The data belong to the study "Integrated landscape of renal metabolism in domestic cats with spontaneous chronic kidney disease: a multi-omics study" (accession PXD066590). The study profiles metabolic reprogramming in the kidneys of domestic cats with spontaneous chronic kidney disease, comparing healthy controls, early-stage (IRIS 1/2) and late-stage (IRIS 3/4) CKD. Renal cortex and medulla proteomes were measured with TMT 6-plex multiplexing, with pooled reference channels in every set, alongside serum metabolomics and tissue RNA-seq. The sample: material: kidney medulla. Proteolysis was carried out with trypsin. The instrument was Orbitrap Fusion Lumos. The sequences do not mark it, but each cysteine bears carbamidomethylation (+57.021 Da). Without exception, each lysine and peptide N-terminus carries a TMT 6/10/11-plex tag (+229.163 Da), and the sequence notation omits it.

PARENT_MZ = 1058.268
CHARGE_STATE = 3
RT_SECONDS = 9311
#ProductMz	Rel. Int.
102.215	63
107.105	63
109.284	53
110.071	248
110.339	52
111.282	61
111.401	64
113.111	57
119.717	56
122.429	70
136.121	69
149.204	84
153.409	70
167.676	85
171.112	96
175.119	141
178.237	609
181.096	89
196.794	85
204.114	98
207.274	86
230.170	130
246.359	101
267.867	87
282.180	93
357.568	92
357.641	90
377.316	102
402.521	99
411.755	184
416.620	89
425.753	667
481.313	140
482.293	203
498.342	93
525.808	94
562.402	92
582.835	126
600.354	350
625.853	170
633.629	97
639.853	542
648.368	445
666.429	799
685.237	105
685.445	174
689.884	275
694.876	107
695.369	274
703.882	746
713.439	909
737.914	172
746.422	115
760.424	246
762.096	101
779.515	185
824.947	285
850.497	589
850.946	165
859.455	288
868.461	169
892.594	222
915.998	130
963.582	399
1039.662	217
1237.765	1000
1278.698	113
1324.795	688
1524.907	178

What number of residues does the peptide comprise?
The peptide has 26 residues.

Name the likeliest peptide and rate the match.
LQELHLSNNQLESLSPTFLLPAPLLR [99%]

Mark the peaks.
1237.77: y11, 713.44: b4, 666.43: y6, 703.88: b10²⁺, 1324.80: y12, 425.75: b5²⁺, 850.50: b5, 639.85: b9²⁺, 963.58: b6, 600.35: b3, 859.46: b13-H2O²⁺, 824.95: b12²⁺, 695.37: b10-NH3²⁺, 110.07: Imm-H, 760.42: b11²⁺, 892.59: y8, 1039.66: y9, 482.29: b6²⁺, 779.52: y7, 1524.91: y14, 685.45: a4, 868.46: b13²⁺, 175.12: y1, 481.31: y4-NH3, 230.17: tag ion, 916.00: b14-H2O²⁺, 582.84: b8²⁺, 1278.70: b9, 694.88: b10-H2O²⁺, 525.81: b7²⁺, 498.34: y4, 282.18: int. LPA